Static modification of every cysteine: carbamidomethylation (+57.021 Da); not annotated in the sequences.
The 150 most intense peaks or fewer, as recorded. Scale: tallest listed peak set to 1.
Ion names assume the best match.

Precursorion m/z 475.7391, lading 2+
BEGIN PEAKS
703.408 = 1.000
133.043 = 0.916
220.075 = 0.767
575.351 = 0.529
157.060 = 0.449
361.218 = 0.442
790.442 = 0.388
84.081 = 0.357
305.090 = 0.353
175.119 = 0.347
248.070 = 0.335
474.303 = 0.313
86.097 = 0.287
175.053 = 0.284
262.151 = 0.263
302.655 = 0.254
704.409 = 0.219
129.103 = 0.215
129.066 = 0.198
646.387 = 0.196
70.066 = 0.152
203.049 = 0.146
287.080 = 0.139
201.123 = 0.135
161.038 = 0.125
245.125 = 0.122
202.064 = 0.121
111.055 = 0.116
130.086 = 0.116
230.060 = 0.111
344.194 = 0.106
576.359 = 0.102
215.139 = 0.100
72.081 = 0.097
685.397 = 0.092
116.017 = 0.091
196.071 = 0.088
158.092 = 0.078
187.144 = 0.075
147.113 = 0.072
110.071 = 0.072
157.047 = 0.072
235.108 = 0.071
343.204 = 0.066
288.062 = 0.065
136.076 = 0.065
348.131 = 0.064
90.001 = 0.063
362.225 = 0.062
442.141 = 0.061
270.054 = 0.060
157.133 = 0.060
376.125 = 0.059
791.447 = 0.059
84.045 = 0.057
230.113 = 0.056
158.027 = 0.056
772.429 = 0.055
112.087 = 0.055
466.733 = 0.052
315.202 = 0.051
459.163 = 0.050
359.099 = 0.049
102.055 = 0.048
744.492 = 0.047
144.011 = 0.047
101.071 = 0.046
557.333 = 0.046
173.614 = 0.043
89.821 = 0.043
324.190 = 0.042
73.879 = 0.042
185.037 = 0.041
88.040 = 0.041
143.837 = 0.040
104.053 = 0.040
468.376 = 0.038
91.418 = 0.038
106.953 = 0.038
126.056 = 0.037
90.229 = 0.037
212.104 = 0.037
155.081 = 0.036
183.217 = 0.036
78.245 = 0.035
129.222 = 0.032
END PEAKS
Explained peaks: y1 +R = 175.119; y2 +S = 262.151; y3 +V = 361.218; y5 +TI = 575.351; y6 +A = 646.387; y7 +G = 703.408; y8 +S = 790.442; b2 +CS = 248.070; b3 +G = 305.090; b4 +A = 376.125; y1-NH3 = 158.092; y2-NH3 = 245.125; y3-H2O = 343.204; y3-NH3 = 344.194; y5-H2O = 557.333; y7-H2O = 685.397; y8-H2O = 772.429; b2-H2O = 230.060; b3-H2O = 287.080; b5-H2O = 459.163; a1 = 133.043; a2 = 220.075; a4 = 348.131; p-H2O++ = 466.733; int(GA-CO) = 101.071; int(GA) = 129.066; int(TI-CO) = 187.144; int(GAT-H2O) = 212.104; int(TI) = 215.139; int(GAT) = 230.113; V immonium = 72.081; L/I immonium = 86.097; R-NH3 immonium = 112.087; y3 iso1 = 362.225; y5 iso1 = 576.359; y7 iso1 = 704.409; y8 iso1 = 791.447
Proposed peptide: CSGATIVSR
Probability correct: 99%
Theoretical neutral mass: 949.4651 Da | Backbone bonds with an ion: 7 of 8 | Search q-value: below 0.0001 | Stretches of unproven order: T5-I6

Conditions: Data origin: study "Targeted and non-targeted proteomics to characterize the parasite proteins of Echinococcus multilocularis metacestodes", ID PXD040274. The sample was obtained from Echinococcus multilocularis. Sample conditions: material: metacestode vesicle tissue; method: nanoLC C18, Q Exactive, data-dependent label-free. Proteins were digested with trypsin. Peptides were fragmented with HCD.